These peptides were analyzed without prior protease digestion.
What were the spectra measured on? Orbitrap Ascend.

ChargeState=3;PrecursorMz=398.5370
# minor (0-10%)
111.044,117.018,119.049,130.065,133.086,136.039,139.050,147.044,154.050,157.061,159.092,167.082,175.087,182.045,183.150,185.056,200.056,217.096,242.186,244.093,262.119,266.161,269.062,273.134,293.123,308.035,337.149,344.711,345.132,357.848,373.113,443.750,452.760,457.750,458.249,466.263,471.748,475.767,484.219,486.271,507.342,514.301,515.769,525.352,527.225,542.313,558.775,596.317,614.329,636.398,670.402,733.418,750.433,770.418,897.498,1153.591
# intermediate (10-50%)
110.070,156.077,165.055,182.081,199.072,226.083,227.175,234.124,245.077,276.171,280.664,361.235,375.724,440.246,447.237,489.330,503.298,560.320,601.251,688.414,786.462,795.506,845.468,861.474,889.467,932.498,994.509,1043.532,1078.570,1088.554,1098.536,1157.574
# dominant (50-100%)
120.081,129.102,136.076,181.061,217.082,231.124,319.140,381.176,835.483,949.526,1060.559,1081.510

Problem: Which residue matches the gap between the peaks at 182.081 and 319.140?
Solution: Observed 137.059, residue mass 137.059, matched to histidine (H).

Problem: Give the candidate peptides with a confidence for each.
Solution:
#1 DENFKLKHY	very high

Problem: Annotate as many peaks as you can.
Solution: 182.081 y1, 319.140 y2, 447.237 y3, 560.320 y4, 280.664 y4++, 688.414 y5, 344.711 y5++, 835.483 y6, 949.526 y7, 1078.570 y8, 245.077 b2, 542.313 y4-H2O, 932.498 y7-NH3, 1060.559 y8-H2O, 994.509 b8-H2O, 217.082 a2, 226.083 int(EN-H2O), 234.124 int(NF-CO), 242.186 int(KL), 244.093 int(EN), 262.119 int(NF), 266.161 int(KH), 276.171 int(FK), 503.298 int(NFKL), 507.342 int(KLKH), 110.070 immonium H, 120.081 immonium F, 136.076 immonium Y

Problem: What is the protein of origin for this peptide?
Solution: Peptidyl-prolyl cis-trans isomerase B (PPIB, P23284), residues 125 to 133; the same sequence is also encoded elsewhere (other genes: 1).

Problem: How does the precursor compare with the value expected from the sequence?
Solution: Against the calculated m/z of 398.5365, the error is +1.3 ppm.